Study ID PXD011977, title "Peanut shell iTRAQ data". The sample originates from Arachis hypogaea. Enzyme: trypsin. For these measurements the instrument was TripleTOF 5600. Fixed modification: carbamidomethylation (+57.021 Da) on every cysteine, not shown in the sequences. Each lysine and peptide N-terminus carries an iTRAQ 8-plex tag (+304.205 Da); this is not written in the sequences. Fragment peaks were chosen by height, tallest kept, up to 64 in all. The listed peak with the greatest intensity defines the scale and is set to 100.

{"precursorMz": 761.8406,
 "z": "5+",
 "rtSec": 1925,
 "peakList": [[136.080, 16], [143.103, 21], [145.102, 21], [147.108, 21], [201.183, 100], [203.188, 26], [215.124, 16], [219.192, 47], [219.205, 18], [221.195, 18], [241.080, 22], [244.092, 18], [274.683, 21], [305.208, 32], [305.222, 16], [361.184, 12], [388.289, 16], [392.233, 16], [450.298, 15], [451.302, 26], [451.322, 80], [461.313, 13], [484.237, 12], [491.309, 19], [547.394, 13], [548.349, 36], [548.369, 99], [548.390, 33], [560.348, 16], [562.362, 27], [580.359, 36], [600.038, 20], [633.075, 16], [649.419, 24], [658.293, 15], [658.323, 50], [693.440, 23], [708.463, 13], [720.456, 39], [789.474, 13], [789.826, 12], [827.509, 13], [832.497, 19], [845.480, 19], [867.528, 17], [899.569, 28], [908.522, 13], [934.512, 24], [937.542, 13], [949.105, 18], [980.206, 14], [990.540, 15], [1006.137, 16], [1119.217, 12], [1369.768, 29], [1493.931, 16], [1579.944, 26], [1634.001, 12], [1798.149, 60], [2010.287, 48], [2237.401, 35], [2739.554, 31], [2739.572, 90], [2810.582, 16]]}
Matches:
1. RKPIKFDVLLNEEEDAQFATPK: 0.99
Modifications: only the fixed ones; Theoretical neutral mass: 3804.1860 Da; Precursor mass error: -5.1 ppm; Explained intensity: 38%; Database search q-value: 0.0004; Observed mass: 3804.167 Da; Residues whose order the peaks leave open: K2-D7, E14-D15
Fragment ions: 451.322 y_1, 548.369 y_2, 649.419 y_3, 720.456 y_4, 867.528 y_5, 461.313 b_1, 1798.149 b_7, 899.569 b_7^2, 949.105 b_8^2, 633.075 b_8^3, 2010.287 b_9, 708.463 b_10^3, 2237.401 b_11, 1119.217 b_11^2, 832.497 b_13^3, 2739.572 b_15, 2810.582 b_16, 937.542 b_16^3